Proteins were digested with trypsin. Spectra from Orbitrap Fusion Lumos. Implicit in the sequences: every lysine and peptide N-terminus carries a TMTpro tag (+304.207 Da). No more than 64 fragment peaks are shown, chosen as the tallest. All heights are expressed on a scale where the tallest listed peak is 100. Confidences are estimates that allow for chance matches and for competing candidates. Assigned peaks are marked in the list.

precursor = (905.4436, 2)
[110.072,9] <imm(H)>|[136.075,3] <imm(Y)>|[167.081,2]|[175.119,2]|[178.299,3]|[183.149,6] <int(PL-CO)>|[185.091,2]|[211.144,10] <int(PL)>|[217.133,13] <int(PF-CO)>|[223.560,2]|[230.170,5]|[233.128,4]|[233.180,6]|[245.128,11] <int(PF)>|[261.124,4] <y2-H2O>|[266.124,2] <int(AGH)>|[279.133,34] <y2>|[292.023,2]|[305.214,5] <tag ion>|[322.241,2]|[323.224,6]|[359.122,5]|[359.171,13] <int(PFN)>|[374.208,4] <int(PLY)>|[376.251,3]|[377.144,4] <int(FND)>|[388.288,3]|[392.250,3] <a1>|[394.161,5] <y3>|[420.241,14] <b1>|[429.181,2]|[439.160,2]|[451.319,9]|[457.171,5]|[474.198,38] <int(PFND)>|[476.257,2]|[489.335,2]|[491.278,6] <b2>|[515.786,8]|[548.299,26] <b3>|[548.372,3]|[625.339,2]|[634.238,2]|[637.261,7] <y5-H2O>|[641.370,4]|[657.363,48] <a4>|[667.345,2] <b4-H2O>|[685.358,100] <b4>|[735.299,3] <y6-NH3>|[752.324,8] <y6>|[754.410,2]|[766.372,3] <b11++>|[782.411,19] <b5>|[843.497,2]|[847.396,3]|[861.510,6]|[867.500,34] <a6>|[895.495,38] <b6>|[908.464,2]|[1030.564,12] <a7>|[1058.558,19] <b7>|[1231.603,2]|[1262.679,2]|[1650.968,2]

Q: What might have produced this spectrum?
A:
  DAGHPLYPFNDPY (confidence 99%)

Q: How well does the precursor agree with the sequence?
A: The computed m/z is 905.4420; the error is therefore +1.8 ppm.